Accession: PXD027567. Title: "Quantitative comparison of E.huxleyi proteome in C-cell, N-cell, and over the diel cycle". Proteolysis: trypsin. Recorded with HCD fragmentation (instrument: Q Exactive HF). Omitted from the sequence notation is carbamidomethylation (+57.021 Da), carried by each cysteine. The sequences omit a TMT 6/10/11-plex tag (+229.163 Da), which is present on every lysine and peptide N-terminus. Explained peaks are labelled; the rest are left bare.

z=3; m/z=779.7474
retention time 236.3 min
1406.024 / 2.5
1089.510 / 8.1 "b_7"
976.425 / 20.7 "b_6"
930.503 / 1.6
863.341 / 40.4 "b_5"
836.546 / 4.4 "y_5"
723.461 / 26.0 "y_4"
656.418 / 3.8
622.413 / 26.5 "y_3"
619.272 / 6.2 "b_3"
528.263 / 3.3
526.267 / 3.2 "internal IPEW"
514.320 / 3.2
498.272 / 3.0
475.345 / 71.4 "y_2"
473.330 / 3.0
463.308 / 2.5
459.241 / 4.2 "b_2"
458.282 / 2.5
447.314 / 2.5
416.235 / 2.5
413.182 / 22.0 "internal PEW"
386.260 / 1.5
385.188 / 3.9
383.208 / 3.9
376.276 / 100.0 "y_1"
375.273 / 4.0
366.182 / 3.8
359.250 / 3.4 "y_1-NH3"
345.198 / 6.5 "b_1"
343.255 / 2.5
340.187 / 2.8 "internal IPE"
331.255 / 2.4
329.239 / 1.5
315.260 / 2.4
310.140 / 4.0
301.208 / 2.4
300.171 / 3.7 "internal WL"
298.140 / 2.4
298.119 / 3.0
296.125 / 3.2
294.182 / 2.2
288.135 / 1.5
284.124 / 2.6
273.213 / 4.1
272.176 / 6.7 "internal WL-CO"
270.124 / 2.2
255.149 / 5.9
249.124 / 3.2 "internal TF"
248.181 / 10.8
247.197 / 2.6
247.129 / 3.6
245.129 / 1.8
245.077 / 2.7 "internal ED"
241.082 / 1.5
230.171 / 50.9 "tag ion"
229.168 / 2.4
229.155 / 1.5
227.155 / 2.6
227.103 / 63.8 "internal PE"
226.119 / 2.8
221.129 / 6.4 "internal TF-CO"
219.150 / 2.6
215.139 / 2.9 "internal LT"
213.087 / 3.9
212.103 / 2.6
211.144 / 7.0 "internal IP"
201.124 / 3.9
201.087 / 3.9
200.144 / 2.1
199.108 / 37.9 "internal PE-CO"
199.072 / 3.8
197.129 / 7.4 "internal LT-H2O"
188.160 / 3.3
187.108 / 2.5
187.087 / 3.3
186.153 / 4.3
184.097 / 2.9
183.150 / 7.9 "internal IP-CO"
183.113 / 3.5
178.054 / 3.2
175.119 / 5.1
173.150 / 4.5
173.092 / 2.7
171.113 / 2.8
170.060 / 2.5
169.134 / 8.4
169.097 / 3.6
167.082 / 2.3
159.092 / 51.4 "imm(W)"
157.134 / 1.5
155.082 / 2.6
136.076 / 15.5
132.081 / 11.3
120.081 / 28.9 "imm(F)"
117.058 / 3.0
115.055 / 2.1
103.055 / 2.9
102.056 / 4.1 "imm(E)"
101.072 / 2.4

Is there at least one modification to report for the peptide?
No.

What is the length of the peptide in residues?
A total of 15 residues.

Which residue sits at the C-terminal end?
The residue is lysine (K).

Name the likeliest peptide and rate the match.
DNCEDLIPEWLTFVK (firm, 99%)

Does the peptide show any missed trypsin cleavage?
It has none.